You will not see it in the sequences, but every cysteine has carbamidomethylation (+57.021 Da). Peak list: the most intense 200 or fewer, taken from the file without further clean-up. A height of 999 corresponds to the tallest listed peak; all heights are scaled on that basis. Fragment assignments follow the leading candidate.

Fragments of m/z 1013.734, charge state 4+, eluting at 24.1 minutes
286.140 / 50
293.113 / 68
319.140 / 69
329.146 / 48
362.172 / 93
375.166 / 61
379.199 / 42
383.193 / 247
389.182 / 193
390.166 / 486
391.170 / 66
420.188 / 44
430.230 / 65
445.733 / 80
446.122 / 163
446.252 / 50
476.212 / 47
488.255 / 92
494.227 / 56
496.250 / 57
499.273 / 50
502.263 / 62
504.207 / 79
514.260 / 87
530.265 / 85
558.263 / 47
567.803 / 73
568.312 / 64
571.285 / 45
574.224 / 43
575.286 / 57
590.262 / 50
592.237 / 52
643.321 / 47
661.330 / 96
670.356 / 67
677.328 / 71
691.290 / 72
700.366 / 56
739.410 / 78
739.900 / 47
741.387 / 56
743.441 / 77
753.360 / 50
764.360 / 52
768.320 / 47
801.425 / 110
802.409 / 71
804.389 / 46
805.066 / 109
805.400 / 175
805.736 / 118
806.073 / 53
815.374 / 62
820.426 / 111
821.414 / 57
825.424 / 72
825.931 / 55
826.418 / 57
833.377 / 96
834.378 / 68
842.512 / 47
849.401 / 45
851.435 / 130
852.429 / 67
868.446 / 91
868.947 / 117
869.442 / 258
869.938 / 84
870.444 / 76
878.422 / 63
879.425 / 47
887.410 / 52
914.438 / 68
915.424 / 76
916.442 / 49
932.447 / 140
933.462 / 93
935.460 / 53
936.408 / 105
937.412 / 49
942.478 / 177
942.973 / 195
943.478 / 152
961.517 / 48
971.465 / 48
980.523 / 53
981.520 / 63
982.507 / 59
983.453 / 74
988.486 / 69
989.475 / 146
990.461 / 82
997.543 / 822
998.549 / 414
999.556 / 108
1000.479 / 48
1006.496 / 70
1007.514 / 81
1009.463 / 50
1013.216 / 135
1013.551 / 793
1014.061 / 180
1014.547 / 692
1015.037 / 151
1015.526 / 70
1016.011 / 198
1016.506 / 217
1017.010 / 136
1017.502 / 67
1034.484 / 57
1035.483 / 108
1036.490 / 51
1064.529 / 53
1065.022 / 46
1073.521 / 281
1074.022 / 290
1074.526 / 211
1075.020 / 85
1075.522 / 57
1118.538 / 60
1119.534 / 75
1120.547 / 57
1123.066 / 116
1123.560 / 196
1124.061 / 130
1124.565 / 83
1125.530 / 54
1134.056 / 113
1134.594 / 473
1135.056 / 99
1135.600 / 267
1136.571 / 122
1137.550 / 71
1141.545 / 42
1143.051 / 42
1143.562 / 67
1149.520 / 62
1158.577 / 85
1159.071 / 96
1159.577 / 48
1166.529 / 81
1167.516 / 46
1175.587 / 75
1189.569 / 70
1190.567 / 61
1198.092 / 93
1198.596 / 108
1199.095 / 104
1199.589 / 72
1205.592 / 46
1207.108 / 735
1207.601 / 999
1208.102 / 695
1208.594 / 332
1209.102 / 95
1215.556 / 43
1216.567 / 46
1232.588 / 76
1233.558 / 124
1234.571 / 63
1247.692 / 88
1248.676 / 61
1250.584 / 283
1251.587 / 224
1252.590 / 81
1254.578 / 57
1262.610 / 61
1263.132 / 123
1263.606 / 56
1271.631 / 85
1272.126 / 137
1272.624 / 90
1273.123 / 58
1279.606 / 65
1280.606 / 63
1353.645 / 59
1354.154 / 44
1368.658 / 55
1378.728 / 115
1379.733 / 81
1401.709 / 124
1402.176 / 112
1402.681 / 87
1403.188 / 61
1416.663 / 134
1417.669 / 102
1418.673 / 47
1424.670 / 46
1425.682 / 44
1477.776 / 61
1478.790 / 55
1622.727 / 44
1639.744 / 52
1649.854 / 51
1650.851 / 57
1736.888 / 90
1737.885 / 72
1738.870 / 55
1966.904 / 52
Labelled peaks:
- 430.230: y4
- 700.366: y6
- 801.425: y7
- 997.543: y9
- 499.273: y9^2
- 1134.594: y10
- 567.803: y10^2
- 1247.692: y11
- 1378.728: y12
- 1477.776: y13
- 739.410: y13^2
- 1649.854: y15
- 825.424: y15^2
- 1736.888: y16
- 868.947: y16^2
- 942.478: y17^2
- 1016.011: y18^2
- 1073.521: y19^2
- 1123.066: y20^2
- 1158.577: y21^2
- 1207.108: y22^2
- 805.066: y22^3
- 1271.631: y23^2
- 1401.709: y25^2
- 514.260: b5
- 661.330: b6
- 833.377: b8
- 932.447: b9
- 989.475: b10
- 1250.584: b12
- 1639.744: b15
- 568.312: y5-18
- 980.523: y9-17
- 933.462: y17-18^2
- 1007.514: y18-17^2
- 1064.529: y19-18^2
- 1198.092: y22-18^2
- 1262.610: y23-18^2
- 1263.132: y23-17^2
- 496.250: b5-18
- 643.321: b6-18
- 815.374: b8-18
- 914.438: b9-18
- 915.424: b9-17
- 971.465: b10-18
- 1118.538: b11-18
- 1119.534: b11-17
- 1232.588: b12-18
- 1233.558: b12-17
- 1622.727: b15-17
- 1009.463: precursor-17^4
- 286.140: AVD internal
- 293.113: YE internal
- 319.140: GFN internal
- 329.146: GDVG internal
- 362.172: VDF internal
- 375.166: NPY internal
- 383.193: PAVD internal
- 390.166: PYE internal
- 420.188: SGQF internal
- 504.207: NPYE internal
- 530.265: PAVDF internal
- 677.328: PAVDFF internal
- 391.170: PYE internal isotope
- 805.400: y22^3 isotope
- 805.736: y22^3 2nd isotope
- 806.073: y22^3 3rd isotope
- 825.931: y15^2 isotope
- 834.378: b8 isotope
- 942.973: y17^2 isotope
- 943.478: y17^2 2nd isotope
- 981.520: y9-17 isotope
- 998.549: y9 isotope
- 999.556: y9 2nd isotope
- 1016.506: y18^2 isotope
- 1017.010: y18^2 2nd isotope
- 1065.022: y19-18^2 isotope
- 1074.022: y19^2 isotope
- 1074.526: y19^2 2nd isotope
- 1075.020: y19^2 3rd isotope
- 1120.547: b11-17 isotope
- 1123.560: y20^2 isotope
- 1124.061: y20^2 2nd isotope
- 1124.565: y20^2 3rd isotope
- 1135.600: y10 isotope
- 1159.071: y21^2 isotope
- 1159.577: y21^2 2nd isotope
- 1198.596: y22-18^2 isotope
- 1199.095: y22-18^2 2nd isotope
- 1199.589: y22-18^2 3rd isotope
- 1207.601: y22^2 isotope
- 1208.102: y22^2 2nd isotope
- 1208.594: y22^2 3rd isotope
- 1234.571: b12-17 isotope
- 1251.587: b12 isotope
- 1252.590: b12 2nd isotope
- 1272.126: y23^2 isotope
- 1272.624: y23^2 2nd isotope
- 1273.123: y23^2 3rd isotope
- 1379.733: y12 isotope
- 1478.790: y13 isotope
- 1650.851: y15 isotope
- 1737.885: y16 isotope
Peptide candidates:
  LQSGQFGDVGFNPYEPAVDFFSGDVMIHPVTNRPADK [0.99]
Modifications: none
Chemical formula: C183H267N47O56S
Share of listed intensity explained: 63%
Cleavages seen: 23 of 36
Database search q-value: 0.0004
Taxon: Homo sapiens
Neutral mass: 4050.907 Da
Residues the ladder does not order: L1-Q5, G7-D8, F11-N12, P13-Y14, G23-D24, P29-V30, N32-R33, P34-K37

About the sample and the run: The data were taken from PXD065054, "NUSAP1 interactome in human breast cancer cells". Sample origin: Homo sapiens. Proteolysis was carried out with trypsin. The measurements used Q Exactive HF as the mass spectrometer and HCD for fragmentation.